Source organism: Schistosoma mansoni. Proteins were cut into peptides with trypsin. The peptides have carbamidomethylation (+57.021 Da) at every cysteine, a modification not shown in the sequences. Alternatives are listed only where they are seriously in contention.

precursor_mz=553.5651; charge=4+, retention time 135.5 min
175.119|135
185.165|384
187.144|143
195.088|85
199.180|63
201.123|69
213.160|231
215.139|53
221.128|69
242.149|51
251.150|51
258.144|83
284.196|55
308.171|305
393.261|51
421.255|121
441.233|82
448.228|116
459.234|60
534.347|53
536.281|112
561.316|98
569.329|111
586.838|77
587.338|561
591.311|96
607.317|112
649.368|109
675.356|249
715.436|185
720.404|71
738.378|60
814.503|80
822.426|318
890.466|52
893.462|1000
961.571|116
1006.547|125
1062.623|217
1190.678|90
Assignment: IGHLLDASTIQTFVKPTLEK
How sure: confident
Modified residues: none
Elemental formula: C101H167N25O30
Monoisotopic mass: 2210.2311 Da
Backbone bonds with an ion: 10 of 19
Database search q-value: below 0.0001
Protein's organism: Schistosoma mansoni
Residues the ladder does not order: I1-H3, L5-D6, S8-I10, P16-K20
Assignments: 587.34 is y(5) | 715.44 is y(6) | 814.50 is y(7) | 961.57 is y(8) | 1062.62 is y(9) | 1190.68 is y(10) | 308.17 is b(3) | 421.26 is b(4) | 649.37 is b(6) | 720.40 is b(7) | 258.14 is y(2)-H2O | 569.33 is y(5)-H2O | 586.84 is y(10)-H2O(2+) | 890.47 is b(9)-H2O | 393.26 is a(4) | 441.23 is internal PTLE